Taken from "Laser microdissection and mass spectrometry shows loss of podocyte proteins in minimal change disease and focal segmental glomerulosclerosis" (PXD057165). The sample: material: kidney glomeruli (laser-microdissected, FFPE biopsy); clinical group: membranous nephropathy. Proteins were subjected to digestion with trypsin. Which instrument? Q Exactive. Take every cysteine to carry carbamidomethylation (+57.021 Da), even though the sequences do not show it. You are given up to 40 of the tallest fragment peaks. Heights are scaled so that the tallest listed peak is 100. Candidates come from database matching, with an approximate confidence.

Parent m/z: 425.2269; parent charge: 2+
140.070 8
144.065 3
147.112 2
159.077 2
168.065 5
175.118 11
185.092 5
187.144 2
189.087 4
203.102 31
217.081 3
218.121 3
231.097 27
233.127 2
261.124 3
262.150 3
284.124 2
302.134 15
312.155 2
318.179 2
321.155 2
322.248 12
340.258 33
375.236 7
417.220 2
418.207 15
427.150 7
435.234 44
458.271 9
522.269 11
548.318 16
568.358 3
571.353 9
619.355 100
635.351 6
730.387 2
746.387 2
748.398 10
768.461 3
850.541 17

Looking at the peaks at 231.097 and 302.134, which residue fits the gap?
The separation is 71.037, consistent with alanine (A) at residue mass 71.037.

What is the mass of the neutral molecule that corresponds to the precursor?
The calculation (m/z − 1.00728) × 2 returns 848.439 Da.

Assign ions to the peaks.
y1 +R at 175.118, y3 +PY at 435.234, y4 +L at 548.318, y5 +A at 619.355, y6 +E at 748.398, b2 +TE at 231.097, b3 +A at 302.134, y2-NH3 at 321.155, y3-NH3 at 418.207, y6-H2O at 730.387, b3-H2O at 284.124, a2 at 203.102, internal-PY-CO at 233.127, internal-PY at 261.124

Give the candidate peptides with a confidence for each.
TEALPYR 0.99